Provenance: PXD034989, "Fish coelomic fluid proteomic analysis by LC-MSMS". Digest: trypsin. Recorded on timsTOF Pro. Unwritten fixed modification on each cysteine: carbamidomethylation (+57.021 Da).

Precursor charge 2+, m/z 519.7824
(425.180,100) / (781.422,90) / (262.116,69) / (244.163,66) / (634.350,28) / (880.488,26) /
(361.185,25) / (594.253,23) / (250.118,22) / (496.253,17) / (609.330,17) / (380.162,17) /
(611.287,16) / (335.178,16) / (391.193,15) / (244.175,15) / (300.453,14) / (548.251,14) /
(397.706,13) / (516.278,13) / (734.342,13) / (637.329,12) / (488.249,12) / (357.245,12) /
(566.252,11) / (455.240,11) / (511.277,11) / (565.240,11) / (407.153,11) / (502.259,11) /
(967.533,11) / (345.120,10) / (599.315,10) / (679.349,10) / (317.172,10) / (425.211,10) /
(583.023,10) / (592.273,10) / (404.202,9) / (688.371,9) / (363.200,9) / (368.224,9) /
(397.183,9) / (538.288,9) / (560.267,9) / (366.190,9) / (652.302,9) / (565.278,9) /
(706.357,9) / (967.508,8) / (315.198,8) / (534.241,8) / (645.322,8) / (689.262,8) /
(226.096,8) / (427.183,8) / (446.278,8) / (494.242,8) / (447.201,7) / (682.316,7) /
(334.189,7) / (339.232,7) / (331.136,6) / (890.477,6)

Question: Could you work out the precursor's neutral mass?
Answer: 1037.550 Da. Working: subtract the proton mass 1.00728 from the m/z, then multiply by 2.

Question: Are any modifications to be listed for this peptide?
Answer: No, there is none to report.

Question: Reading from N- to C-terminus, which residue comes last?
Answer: K = lysine.

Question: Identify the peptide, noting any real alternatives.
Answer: ASVFNYLPK
Est. probability: 0.99

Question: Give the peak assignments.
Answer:
| m/z | ion |
|---|---|
| 244.163 | y2 |
| 357.245 | y3 |
| 361.185 | VFN internal |
| 391.193 | NYL internal |
| 425.180 | FNY internal |
| 488.249 | NYLP internal |
| 511.277 | parent-NH3^2 |
| 634.350 | y5 |
| 682.316 | b6 |
| 781.422 | y6 |
| 880.488 | y7 |
| 967.533 | y8 |

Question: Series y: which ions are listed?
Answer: y2, y3, y5, y6, y7 and y8.

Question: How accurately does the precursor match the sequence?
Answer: The calculated m/z comes out at 519.7846, for an error of -4.2 ppm.

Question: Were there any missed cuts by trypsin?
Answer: Zero.